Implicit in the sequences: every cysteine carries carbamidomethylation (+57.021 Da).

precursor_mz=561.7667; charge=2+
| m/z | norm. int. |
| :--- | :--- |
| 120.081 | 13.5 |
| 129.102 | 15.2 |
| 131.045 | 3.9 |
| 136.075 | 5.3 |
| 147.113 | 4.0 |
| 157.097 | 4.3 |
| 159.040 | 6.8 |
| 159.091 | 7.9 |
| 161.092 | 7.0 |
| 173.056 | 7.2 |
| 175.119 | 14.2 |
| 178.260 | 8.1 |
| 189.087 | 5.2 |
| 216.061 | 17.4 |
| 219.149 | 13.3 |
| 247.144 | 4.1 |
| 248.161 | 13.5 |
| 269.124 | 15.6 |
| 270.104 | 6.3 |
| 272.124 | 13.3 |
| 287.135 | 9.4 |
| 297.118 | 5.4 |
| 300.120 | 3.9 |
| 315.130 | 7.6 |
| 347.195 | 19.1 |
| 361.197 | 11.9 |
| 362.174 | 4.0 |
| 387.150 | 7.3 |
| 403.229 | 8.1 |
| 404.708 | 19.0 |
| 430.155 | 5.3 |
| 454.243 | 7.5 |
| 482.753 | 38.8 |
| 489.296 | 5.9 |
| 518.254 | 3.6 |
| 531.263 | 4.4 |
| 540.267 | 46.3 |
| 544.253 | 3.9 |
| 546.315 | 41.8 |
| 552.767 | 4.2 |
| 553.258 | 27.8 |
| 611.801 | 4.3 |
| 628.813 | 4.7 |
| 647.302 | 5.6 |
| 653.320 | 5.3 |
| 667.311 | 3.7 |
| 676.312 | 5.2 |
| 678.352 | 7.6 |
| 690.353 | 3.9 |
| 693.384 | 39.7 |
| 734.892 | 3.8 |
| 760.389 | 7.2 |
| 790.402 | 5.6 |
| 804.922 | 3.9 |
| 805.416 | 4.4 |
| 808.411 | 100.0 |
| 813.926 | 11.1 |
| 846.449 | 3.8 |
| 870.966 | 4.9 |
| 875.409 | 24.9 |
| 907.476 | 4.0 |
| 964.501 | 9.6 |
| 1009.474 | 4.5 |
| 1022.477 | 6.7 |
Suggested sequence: [Carbamyl]-DGVDFGKWR
Reliability: 85%
Modified residues: carbamylation on the N-terminus | Theoretical neutral mass: 1121.5254 Da | Precursor error: -5.8 ppm | Explained intensity: 62% | Organism: Mus musculus | Neutral mass: 1121.519 Da
Assignments: y1 = 175.12, y2 = 361.20, y3 = 489.30, y4 = 546.32, y5 = 693.38, y5 2+ = 347.20, y6 = 808.41, y6 2+ = 404.71, y7 = 907.48, y7 2+ = 454.24, y8 = 964.50, y8 2+ = 482.75, b1 = 159.04, b2 = 216.06, b3 = 315.13, b4 = 430.16, y6-H2O = 790.40, b3-H2O = 297.12, a1 = 131.05, a3 = 287.14, precursor-H2O 2+ = 552.77, precursor-NH3 2+ = 553.26, internal GV-CO = 129.10, internal GV = 157.10, internal GVD = 272.12, Imm-F = 120.08, Imm-W = 159.09

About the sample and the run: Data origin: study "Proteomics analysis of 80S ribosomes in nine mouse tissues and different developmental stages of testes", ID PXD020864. This one is from Mus musculus. Sample details: material: kidney; time: adult; extract: 80S ribosome (monosome) proteins. Cleaved with trypsin. Instrument used: Orbitrap Fusion Lumos. Fragmentation used: HCD.